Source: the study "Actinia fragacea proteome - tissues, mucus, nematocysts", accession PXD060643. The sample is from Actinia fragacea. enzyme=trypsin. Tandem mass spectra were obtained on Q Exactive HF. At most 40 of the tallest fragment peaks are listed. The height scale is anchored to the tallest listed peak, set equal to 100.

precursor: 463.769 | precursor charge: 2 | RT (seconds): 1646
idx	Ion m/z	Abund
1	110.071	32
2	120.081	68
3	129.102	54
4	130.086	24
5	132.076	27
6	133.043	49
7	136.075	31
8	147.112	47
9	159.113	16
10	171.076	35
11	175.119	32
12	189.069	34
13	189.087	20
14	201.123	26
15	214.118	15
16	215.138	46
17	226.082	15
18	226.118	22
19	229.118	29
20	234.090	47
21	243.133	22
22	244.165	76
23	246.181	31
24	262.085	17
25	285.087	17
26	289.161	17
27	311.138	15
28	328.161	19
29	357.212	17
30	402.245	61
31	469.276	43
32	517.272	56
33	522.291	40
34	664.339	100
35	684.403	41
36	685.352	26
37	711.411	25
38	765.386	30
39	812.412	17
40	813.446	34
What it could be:
#1 IENVNLPK (98%)
Intensity explained: 26% | Backbone bonds with an ion: 4 of 7 | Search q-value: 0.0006 | Measured neutral mass: 925.523 Da | Order taken from the database: N3-L6
Annotation:
mz,ion
147.112,y1
244.165,y2
684.403,y6
813.446,y7
243.133,b2
129.102,y1-H2O
130.086,y1-NH3
215.138,a2
328.161,internal-NVN